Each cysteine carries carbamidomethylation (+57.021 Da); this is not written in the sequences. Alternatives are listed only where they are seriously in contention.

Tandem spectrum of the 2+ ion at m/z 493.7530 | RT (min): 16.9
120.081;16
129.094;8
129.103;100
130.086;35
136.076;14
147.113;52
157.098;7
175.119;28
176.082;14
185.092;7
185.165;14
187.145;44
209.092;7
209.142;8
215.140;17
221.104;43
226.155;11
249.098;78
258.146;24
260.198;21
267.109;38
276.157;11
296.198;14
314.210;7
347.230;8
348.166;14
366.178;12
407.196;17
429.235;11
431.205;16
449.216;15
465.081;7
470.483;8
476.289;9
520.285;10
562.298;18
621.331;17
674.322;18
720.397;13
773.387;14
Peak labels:
147.113 → y1
276.157 → y2
407.196 → y3
520.285 → y4
621.331 → y5
720.397 → y6
429.235 → y7^2
267.109 → b2
366.178 → b3
129.103 → y1-H2O
130.086 → y1-NH3
258.146 → y2-H2O
249.098 → b2-H2O
348.166 → b3-H2O
449.216 → b4-H2O
562.298 → b5-H2O
187.145 → internal TL-CO
215.140 → internal TL
296.198 → internal VTL-H2O
314.210 → internal VTL
Sequence: EHVTLMEK [99%]
Modifications: none
Elemental formula: C42H71N11O14S
Theoretical neutral mass: 985.4903 Da
Precursor error: +1.2 ppm
Explained intensity: 66%
Bond coverage: 7 of 7
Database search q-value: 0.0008
Order taken from the database: none

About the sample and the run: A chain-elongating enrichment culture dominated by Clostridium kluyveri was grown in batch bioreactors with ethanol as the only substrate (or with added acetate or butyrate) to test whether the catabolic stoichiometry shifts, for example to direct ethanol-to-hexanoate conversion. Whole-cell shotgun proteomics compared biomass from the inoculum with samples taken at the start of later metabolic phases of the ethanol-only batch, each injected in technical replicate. The sample: organism: Clostridium kluyveri-dominated enrichment culture; material: cell pellet; medium: mineral medium. Digest: trypsin. Instrument used: Q Exactive. Fragmentation used: HCD.